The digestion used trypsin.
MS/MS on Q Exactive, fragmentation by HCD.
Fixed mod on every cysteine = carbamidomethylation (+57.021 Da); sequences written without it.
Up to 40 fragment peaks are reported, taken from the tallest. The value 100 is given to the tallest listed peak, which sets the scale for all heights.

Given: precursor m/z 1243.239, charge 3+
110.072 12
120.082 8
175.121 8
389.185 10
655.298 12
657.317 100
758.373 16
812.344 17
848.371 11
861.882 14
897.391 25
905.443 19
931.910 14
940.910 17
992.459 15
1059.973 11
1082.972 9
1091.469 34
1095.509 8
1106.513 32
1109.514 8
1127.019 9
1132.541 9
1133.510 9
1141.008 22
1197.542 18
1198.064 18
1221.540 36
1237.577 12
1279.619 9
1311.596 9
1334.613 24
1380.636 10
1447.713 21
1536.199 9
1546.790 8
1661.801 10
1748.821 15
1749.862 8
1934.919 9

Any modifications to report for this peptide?
Yes. Modification entry: oxidation on M12.

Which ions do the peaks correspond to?
110.072 Imm-H; 120.082 Imm-F; 175.121 y1; 657.317 y5; 758.373 y6; 812.344 b14++; 861.882 b15++; 897.391 b16++; 905.443 y7; 931.910 b17-H2O++; 940.910 b17++; 992.459 y8; 1082.972 b20-NH3++; 1091.469 b20++; 1106.513 y9; 1141.008 b21++; 1197.542 b22++; 1221.540 y10; 1237.577 prec-NH3+++; 1311.596 b24++; 1334.613 y11; 1447.713 y12; 1536.199 b28++; 1546.790 y13; 1661.801 y14; 1748.821 y15; 1934.919 y17

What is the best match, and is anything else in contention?
MSFSSNLNHYGM(+15.99)THVASVSDVLLDNSFTPPCQR
Confidence in the match: highly likely
Next best: M(+15.99)SFSSNLNHYGMTHVASVSDVLLDNSFTPPCQR [less likely]
The peaks do not settle the modification site.

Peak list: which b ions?
b14, b15, b16, b17, b20, b21, b22, b24 and b28.

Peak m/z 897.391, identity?
That's b16++ at m/z 897.391, in other words the first 16 residues (MSFSSNLNHYGMTHVA), charge 2+.